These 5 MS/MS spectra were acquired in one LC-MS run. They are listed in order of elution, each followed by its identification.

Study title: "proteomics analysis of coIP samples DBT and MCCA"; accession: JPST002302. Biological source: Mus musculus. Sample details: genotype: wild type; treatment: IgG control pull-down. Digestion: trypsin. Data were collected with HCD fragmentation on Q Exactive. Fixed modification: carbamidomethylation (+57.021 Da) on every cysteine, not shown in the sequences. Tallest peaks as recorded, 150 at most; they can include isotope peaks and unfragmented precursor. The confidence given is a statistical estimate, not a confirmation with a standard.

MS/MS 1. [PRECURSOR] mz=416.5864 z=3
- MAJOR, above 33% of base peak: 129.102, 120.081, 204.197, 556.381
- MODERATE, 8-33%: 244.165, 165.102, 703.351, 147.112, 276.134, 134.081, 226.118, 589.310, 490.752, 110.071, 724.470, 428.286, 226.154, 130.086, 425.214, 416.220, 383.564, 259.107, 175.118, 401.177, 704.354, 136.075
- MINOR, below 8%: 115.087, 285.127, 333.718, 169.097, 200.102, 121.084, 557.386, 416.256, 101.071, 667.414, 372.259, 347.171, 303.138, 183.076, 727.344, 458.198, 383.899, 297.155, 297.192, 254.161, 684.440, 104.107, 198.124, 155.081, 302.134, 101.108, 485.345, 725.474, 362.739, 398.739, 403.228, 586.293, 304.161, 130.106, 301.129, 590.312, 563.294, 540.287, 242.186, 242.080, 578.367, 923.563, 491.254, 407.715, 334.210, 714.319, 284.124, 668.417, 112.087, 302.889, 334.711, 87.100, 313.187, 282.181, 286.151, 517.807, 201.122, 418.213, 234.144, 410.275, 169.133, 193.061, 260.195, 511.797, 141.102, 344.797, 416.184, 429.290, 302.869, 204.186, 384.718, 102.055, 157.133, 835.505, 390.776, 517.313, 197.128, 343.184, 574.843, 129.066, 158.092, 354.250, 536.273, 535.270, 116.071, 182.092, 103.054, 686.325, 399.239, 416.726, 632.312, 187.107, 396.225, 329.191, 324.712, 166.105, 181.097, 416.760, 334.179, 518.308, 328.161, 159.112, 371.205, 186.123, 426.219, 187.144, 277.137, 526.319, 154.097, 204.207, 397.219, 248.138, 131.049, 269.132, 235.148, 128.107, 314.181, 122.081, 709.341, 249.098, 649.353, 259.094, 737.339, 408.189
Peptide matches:
* VPQAQPAKPALK	90%
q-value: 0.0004
Matched peaks: 101.071 is imm Q, 101.108 is imm K, 129.102 is y1-H2O+, 130.086 is y1-NH3+, 130.106 is y1-H2O+ 13C, 147.112 is y1+, 169.133 is a2+, 197.128 is b2+, 242.186 is y2-H2O+, 260.195 is y2+, 297.192 is a3+, 362.739 is y7++, 383.564 is y11+++, 383.899 is y11+++ 13C, 396.225 is b4+, 410.275 is y4-H2O+, 428.286 is y4+, 429.290 is y4+ 13C, 517.807 is y10-NH3++, 518.308 is y10-NH3++ 13C, 526.319 is y10++, 556.381 is y5+, 557.386 is y5+ 13C, 574.843 is y11++, 724.470 is y7+, 725.474 is y7+ 13C, 835.505 is y8-NH3+, 923.563 is y9+

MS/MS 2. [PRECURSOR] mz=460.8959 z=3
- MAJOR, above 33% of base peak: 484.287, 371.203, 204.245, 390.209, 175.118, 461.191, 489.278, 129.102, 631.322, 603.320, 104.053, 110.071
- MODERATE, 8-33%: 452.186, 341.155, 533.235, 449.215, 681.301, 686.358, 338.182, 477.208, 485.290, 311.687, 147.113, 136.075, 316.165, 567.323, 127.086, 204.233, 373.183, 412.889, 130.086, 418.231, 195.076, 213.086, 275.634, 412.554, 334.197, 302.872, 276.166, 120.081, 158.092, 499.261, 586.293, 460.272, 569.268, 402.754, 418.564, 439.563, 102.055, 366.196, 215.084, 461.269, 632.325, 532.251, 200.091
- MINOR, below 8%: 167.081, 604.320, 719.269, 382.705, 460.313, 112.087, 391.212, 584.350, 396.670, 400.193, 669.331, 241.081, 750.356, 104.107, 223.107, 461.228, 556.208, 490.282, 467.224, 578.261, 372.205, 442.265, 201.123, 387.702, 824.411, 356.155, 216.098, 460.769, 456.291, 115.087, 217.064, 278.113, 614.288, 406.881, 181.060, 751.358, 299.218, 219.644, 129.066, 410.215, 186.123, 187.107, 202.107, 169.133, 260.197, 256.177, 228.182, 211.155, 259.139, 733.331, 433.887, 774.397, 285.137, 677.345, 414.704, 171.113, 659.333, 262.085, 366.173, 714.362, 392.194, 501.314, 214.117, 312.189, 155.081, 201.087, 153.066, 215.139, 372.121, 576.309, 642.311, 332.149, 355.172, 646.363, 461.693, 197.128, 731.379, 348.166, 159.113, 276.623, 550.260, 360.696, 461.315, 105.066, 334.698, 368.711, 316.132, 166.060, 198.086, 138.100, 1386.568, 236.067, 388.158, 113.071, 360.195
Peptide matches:
* RVDLM(+15.99)M(+15.99)NVNTR	99%
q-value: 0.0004
Matched peaks: 104.053 is imm M, 112.087 is imm R-NH3, 120.081 is b2-NH3++, 158.092 is y1-NH3+, 175.118 is y1+, 228.182 is a2+, 256.177 is b2+, 259.139 is y2-NH3+, 276.166 is y2+, 316.165 is b5++, 371.203 is b3+, 372.205 is b3+ 13C, 373.183 is y3-NH3+, 390.209 is y3+, 391.212 is y3+ 13C, 439.563 is p-CH4SO+++, 456.291 is a4+, 484.287 is b4+, 485.290 is b4+ 13C, 489.278 is y4+, 490.282 is y4+ 13C, 567.323 is b5-CH4SO+, 586.293 is y5-NH3+, 603.320 is y5+, 604.320 is y5+ 13C, 631.322 is b5+, 632.325 is b5+ 13C, 686.358 is y6-CH4SO+, 714.362 is b6-CH4SO+, 733.331 is y6-NH3+, 750.356 is y6+, 751.358 is y6+ 13C

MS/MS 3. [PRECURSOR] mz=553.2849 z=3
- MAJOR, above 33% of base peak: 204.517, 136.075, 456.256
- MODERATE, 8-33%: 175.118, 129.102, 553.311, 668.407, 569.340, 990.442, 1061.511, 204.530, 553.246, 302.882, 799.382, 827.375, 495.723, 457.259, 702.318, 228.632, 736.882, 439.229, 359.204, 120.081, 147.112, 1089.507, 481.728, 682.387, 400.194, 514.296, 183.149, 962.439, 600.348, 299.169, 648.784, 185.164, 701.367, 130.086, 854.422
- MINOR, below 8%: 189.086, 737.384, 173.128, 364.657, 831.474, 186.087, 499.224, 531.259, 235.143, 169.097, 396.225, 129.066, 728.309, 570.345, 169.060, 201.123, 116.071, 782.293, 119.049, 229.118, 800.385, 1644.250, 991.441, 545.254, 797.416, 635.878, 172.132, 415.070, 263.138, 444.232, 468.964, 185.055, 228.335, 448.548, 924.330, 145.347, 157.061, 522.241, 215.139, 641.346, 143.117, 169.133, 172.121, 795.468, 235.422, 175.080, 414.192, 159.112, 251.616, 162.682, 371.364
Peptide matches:
* GKKAQMCADVLPSPR	90%
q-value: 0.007
Matched peaks: 169.097 is b2-NH3+, 175.118 is y1+, 228.632 is y4++, 359.204 is y3+, 439.229 is y4-NH3+, 456.256 is y4+, 457.259 is y4+ 13C, 495.723 is b9++, 545.254 is b10++, 569.340 is y5+, 570.345 is y5+ 13C, 668.407 is y6+, 990.442 is b9+, 991.441 is b9+ 13C, 1089.507 is b10+

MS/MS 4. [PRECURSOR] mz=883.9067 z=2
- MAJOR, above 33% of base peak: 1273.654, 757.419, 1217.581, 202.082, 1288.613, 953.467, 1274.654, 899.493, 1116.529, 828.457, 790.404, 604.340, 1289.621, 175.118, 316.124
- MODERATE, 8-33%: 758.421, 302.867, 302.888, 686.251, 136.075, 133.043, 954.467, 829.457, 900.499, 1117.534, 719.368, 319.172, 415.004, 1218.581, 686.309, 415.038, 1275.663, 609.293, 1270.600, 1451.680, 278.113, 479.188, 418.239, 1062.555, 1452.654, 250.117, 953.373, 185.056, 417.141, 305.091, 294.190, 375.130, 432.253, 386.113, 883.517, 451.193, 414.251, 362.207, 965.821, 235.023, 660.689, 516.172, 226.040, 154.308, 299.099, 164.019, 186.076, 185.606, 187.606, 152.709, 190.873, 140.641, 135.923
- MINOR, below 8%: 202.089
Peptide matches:
* SNNYATYYADSVKDR	99%
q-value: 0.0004
Matched peaks: 136.075 is imm Y, 175.118 is y1+, 185.056 is b2-NH3+, 202.082 is b2+, 250.117 is internal-NY-CO, 278.113 is internal-NY, 299.099 is b3-NH3+, 316.124 is b3+, 418.239 is y3+, 451.193 is a4+, 479.188 is b4+, 604.340 is y5+, 609.293 is y10++, 719.368 is y6+, 790.404 is y7+, 953.467 is y8+, 954.467 is y8+ 13C, 1116.529 is y9+, 1117.534 is y9+ 13C, 1217.581 is y10+, 1218.581 is y10+ 13C, 1270.600 is y11-H2O+, 1288.613 is y11+, 1289.621 is y11+ 13C, 1451.680 is y12+

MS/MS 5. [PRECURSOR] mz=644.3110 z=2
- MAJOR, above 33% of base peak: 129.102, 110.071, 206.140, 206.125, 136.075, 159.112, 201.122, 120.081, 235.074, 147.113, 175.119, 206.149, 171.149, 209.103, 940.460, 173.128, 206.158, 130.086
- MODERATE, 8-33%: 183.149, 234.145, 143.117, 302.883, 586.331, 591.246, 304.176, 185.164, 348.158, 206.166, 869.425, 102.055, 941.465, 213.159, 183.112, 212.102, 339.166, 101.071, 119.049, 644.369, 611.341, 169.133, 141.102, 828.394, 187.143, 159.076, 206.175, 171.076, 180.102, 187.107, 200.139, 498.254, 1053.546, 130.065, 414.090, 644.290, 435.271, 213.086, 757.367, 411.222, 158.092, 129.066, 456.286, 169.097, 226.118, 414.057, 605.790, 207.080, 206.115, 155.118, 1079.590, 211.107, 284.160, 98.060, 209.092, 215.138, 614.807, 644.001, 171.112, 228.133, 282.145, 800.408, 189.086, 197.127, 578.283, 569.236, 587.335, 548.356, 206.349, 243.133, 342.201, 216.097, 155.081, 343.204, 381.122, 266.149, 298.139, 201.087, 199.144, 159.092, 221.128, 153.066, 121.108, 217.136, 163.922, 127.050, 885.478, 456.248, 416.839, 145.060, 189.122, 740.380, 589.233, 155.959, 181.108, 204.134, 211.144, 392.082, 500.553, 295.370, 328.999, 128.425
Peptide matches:
* M(+15.99)SLAEELSTYK	99%
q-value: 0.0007
Matched peaks: 102.055 is imm E, 129.102 is y1-H2O+, 130.086 is y1-NH3+, 136.075 is imm Y, 147.113 is y1+, 171.076 is b2-CH4SO+, 207.080 is a2+, 235.074 is b2+, 284.160 is b3-CH4SO+, 348.158 is b3+, 411.222 is y3+, 498.254 is y4+, 611.341 is y5+, 740.380 is y6+, 869.425 is y7+, 940.460 is y8+, 941.465 is y8+ 13C, 1053.546 is y9+